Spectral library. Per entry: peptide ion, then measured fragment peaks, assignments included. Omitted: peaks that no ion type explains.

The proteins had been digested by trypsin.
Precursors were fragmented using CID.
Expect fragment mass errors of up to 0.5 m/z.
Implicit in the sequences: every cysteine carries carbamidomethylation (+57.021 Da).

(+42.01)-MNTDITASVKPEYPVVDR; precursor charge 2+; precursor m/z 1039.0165
486.30 <15> = b4-H2O
504.11 <10> = b4
585.26 <7> = y5
617.18 <31> = b5
700.45 <10> = b6-H2O
718.30 <20> = b6
719.28 <7> = b6 M+1
730.83 <10> = y13++
748.39 <20> = y6
771.31 <19> = b7-H2O
787.61 <16> = y14++
789.16 <10> = b7
858.39 <18> = b8-H2O
952.67 <14> = y17++
974.51 <100> = y8
1102.62 <53> = y9
1201.62 <9> = y10
1288.59 <15> = y11
1311.76 <8> = b12-H2O
1460.82 <7> = y13
Match confidence: secure, 99%

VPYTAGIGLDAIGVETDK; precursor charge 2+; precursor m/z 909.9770
648.25 <28> = y6
684.32 <8> = b7-H2O
702.35 <22> = b7
761.31 <9> = y7
814.48 <8> = y8-H2O
832.38 <18> = y8
833.41 <8> = y8 M+1
860.66 <59> = y17++
872.47 <10> = b9
900.74 <31> = p-H2O++
947.39 <21> = y9
987.44 <11> = b10
988.45 <8> = b10 M+1
1060.55 <12> = y10
1061.67 <7> = y10 M+1
1117.54 <100> = y11
1118.50 <30> = y11 M+1
1171.69 <8> = b12
1230.64 <10> = y12
1287.68 <36> = y13
1288.68 <13> = y13 M+1
1327.61 <15> = b14
1358.68 <18> = y14
1459.75 <13> = y15
1622.79 <7> = y16
Match confidence: secure, 99%

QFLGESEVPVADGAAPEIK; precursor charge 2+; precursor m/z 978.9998
486.27 <8> = y4
557.41 <7> = y5
558.22 <9> = b5-NH3
685.43 <9> = y7
756.37 <10> = y15++
774.30 <7> = b7-NH3
791.48 <4> = b7
800.37 <6> = y8
871.43 <12> = y9
890.42 <28> = b8
891.43 <8> = b8 M+1
970.08 <30> = p-H2O++
1049.50 <3> = y11-H2O
1067.58 <100> = y11
1086.46 <4> = b10
1140.60 <8> = b11-NH3
1166.62 <16> = y12
1167.58 <5> = y12 M+1
1382.70 <9> = y14
1471.73 <11> = b15
1472.64 <5> = b15 M+1
Match confidence: secure, 99%